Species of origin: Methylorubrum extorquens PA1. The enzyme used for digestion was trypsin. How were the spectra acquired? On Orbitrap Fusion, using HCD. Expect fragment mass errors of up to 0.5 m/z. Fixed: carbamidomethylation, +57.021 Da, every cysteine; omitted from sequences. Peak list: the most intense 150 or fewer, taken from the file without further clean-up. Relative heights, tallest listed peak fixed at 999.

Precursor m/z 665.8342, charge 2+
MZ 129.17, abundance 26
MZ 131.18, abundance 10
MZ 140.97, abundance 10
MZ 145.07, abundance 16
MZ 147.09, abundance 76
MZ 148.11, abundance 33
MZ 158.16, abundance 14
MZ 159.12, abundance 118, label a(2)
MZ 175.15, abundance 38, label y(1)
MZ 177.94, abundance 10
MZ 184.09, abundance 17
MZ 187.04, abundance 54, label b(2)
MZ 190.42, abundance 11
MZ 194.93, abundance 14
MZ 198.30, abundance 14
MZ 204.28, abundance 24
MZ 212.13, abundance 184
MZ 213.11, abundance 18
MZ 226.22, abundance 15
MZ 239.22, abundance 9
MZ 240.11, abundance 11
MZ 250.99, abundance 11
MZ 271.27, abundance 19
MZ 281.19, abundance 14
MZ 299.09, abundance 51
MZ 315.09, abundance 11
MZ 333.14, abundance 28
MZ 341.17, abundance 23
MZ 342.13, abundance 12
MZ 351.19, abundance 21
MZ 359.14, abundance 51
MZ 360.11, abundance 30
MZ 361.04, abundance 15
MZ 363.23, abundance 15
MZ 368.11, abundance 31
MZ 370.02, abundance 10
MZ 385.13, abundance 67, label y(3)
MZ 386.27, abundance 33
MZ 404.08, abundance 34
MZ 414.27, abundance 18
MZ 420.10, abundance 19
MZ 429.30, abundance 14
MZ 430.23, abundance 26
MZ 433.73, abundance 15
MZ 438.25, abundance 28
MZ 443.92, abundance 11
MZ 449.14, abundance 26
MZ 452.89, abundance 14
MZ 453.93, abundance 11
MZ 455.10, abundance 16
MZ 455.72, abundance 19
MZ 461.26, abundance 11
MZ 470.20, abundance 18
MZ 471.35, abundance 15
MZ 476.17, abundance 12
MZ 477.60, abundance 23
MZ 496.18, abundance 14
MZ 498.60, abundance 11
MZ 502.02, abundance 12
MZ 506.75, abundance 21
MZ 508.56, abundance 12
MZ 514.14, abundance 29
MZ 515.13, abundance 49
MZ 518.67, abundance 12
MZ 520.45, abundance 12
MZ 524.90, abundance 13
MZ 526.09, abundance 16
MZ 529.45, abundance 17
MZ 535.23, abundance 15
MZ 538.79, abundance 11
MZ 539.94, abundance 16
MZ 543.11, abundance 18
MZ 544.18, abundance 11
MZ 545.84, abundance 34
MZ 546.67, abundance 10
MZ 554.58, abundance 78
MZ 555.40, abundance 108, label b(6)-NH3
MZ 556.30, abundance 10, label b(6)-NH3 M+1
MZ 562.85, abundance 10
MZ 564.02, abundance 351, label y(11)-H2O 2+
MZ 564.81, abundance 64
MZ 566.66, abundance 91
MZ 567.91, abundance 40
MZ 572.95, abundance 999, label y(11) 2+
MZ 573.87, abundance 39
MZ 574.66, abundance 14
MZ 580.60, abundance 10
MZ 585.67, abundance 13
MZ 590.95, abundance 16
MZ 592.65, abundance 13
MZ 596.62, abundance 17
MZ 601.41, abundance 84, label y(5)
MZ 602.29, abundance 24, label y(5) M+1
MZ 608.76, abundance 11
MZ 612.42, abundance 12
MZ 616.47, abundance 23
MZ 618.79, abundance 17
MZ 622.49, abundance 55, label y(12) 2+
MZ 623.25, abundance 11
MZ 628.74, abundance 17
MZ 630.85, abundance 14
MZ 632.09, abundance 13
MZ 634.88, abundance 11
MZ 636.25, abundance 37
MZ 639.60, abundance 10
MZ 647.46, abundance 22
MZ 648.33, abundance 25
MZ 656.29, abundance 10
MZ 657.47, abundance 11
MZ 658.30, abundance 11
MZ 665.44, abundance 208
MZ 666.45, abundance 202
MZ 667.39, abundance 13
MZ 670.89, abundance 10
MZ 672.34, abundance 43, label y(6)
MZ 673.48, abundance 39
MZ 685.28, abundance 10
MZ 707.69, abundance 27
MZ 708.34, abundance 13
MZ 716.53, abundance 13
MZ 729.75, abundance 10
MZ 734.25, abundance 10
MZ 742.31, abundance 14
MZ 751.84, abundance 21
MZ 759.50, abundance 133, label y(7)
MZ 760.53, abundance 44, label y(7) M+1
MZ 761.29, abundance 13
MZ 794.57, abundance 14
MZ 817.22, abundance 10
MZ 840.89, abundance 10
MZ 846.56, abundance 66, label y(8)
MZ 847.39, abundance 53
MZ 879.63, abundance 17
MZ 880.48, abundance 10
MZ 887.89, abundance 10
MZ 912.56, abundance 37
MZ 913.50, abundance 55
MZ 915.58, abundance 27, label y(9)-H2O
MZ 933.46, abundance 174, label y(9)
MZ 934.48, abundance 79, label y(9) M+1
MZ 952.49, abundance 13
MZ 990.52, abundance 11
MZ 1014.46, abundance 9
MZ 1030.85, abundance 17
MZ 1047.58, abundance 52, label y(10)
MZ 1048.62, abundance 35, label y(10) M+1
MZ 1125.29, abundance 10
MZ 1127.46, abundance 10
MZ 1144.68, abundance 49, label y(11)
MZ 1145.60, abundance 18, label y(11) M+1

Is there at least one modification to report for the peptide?
Modifications to report: none.

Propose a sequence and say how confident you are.
1. SVPNSSSASEPIR [99%]

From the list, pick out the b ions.
b2.

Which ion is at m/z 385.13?
m/z 385.13 is labelled y(3), which refers to the last 3 residues (PIR), charge 1+.

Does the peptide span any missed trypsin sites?
None were missed.